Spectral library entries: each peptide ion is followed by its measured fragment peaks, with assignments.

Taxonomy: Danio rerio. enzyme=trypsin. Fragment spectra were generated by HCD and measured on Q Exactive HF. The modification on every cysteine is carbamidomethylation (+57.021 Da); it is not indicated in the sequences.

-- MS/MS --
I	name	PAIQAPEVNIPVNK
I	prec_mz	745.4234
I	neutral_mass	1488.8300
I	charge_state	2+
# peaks
#1 (141.102,10) a2
#2 (147.113,7) y1
#3 (169.097,39) b2
#4 (175.119,7)
#5 (242.149,8) int(IQ)
#6 (261.157,10) y2
#7 (282.181,13) b3
#8 (303.963,10)
#9 (304.005,23)
#10 (313.704,6)
#11 (347.229,18)
#12 (354.180,7)
#13 (400.184,8)
#14 (410.239,17) b4
#15 (457.279,48) y4
#16 (481.277,16) b5
#17 (499.249,7)
#18 (507.308,6)
#19 (517.273,100)
#20 (553.299,11) int(PEVNI)
#21 (690.946,10)
#22 (728.394,41)
#23 (730.743,6)
#24 (806.438,6) b8
#25 (833.436,10)
#26 (964.481,12)
#27 (992.556,7)
#28 (1004.443,7)
#29 (1009.571,44) y9
#30 (1033.551,9)
#31 (1035.521,16)
#32 (1080.603,17) y10
#33 (1085.688,7)
#34 (1191.606,8)
#35 (1208.659,9) y11
#36 (1210.647,7)
#37 (1499.141,6)
Confidence: secure